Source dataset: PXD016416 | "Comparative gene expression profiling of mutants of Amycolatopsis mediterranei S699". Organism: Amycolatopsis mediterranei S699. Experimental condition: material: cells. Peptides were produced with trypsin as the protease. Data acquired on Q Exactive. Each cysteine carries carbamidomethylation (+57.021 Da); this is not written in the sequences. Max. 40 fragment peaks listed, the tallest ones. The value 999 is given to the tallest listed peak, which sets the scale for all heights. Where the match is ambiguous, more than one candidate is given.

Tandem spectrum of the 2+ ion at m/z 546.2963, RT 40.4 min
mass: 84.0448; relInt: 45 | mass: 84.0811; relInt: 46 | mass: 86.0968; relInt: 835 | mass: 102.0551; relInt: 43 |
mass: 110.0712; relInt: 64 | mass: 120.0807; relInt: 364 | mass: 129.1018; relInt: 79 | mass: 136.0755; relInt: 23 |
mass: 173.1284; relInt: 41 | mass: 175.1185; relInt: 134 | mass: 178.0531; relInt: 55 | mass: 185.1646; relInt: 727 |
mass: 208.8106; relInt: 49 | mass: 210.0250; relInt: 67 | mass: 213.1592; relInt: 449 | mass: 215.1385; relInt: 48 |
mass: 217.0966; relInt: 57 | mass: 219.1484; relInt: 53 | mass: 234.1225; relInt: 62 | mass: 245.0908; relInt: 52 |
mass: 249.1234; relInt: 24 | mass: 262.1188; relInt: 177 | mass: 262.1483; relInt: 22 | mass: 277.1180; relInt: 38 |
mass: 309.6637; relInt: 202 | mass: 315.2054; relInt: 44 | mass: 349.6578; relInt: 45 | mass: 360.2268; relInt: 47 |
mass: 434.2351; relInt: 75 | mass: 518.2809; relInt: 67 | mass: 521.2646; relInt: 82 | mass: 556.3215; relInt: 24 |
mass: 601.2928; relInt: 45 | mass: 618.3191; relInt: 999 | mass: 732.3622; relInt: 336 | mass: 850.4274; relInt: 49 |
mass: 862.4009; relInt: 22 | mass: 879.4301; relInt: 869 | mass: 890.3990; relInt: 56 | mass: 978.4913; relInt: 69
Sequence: IVFNPSATSR, 99%
PTMs: none | Error: +0.9 ppm | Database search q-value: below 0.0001 | From protein: Hydrolase (RAM_34090, A0A9R0P329) | Protein positions: 154-163 | Taxon: Amycolatopsis mediterranei | Precursor neutral mass: 1090.578 Da
What each peak is:
Imm-L/I 86.0968
Imm-F 120.0807
y1 175.1185
a2 185.1646
b2 213.1592
internal FN-28 234.1225
internal FN 262.1188
y2 262.1483
y6^2 309.6637
b3 360.2268
y4 434.2351
y5 521.2646
y6-17 601.2928
y6 618.3191
y7 732.3622
y8-17 862.4009
y8 879.4301
y9 978.4913